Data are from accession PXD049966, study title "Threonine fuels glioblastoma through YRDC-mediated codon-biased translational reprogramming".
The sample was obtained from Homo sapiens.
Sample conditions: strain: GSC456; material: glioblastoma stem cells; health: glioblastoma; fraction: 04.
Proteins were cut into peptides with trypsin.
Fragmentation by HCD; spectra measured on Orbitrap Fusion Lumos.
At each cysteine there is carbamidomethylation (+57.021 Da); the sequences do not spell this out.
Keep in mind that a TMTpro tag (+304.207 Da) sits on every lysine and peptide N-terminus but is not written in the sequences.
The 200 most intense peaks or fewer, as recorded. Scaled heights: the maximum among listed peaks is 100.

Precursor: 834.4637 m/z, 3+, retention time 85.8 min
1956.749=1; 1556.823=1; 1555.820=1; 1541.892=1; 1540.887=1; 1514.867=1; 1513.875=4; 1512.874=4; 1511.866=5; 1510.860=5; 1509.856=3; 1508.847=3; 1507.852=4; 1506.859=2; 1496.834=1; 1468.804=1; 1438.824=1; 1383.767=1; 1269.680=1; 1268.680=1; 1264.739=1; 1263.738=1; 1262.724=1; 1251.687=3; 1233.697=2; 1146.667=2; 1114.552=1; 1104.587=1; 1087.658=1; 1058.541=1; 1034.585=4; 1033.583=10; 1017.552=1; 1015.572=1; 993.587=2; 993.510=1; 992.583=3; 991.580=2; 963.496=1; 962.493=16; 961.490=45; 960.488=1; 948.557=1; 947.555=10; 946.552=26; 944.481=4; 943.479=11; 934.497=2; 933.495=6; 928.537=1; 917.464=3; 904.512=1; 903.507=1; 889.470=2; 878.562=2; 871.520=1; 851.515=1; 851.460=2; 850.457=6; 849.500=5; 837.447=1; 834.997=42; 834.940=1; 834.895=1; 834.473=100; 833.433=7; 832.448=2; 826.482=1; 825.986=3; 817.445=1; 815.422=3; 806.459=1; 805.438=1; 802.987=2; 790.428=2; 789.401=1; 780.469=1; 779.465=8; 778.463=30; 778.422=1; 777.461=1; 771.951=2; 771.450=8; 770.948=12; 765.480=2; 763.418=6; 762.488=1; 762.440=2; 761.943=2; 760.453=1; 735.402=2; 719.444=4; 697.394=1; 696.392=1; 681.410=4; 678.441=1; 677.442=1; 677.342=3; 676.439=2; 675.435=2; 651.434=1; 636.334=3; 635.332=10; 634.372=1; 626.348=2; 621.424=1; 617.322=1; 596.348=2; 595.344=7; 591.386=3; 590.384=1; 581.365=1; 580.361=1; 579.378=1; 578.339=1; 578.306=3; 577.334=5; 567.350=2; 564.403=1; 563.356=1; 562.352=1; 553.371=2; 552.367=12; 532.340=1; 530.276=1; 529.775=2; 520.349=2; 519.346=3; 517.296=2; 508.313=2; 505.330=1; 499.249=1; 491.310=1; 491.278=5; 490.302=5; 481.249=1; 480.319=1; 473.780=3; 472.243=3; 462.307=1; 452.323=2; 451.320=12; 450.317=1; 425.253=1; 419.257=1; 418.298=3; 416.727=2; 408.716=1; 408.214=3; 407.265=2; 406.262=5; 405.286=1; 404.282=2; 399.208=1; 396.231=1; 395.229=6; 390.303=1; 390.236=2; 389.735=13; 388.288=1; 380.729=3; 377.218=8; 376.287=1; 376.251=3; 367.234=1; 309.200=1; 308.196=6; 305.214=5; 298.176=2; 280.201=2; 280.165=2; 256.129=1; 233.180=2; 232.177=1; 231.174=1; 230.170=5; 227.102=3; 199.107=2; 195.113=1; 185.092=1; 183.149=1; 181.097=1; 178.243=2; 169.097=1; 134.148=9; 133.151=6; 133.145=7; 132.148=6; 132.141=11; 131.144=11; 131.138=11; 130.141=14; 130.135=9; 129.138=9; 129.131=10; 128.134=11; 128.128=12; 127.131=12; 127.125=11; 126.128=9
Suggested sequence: ADSGPTQPPLSLSPAPETK
Probability: 99%
Modified residues: only the fixed ones
Formula: C98[13C]14H183N23[15N]4O36
Error: +0.9 ppm
Matched intensity: 58%
Backbone bonds with an ion: 15 of 18
Species: Homo sapiens
Observed mass: 2500.369 Da
Order not shown by the fragments: P5-Q7, P9-L10
Fragment annotation: y1 451.32, y2 552.37, y3 681.41, y4 778.46, y4^2 389.74, y5 849.50, y5^2 425.25, y6 946.55, y6^2 473.78, y7 1033.58, y7^2 517.30, y8 1146.67, y9 1233.70, y12 1540.89, y12^2 770.95, b1 376.25, b2 491.28, b3 578.31, b4 635.33, b7 961.49, b8 1058.54, b10 1268.68, b12 1468.80, b13 1555.82, y4-H2O 760.45, y4-H2O^2 380.73, y6-H2O 928.54, y7-H2O 1015.57, y12-H2O^2 761.94, b4-H2O 617.32, b6-H2O 815.42, b7-H2O 943.48, a7 933.50, internal PA 169.10, internal PT-H2O 181.10, internal SP 185.09, internal PP 195.11, internal PT 199.11, internal PE 227.10, internal GPT 256.13, internal PLS-H2O 280.17, internal PLS 298.18, internal PPL 308.20, internal PPLS 395.23, internal PPLSL 508.31, internal PPLSLS 595.34, intact tag 305.21, reporter 126.13, reporter 127.13, reporter 127.13, reporter 128.13, reporter 128.13, reporter 129.13, reporter 129.14, reporter 130.14, reporter 130.14, reporter 131.14, reporter 131.14, reporter 132.14, reporter 132.15, reporter 133.15, reporter 133.15, reporter 134.15, internal PPL 13C 309.20, y4^2 13C 390.24, internal PPLS 13C 396.23, y1 13C 452.32, y2 13C 553.37, internal PPLSLS 13C 596.35, b4 13C 636.33, y12-H2O^2 13C 762.44, y12^2 13C 771.45, y12^2 13C2 771.95, y4 13C 779.47, y4 13C2 780.47, a7 13C 934.50, b7-H2O 13C 944.48, y6 13C 947.56, y6 13C2 948.56, b7 13C 962.49, b7 13C2 963.50, y7 13C 1034.59, b10 13C 1269.68, y12 13C 1541.89, b13 13C 1556.82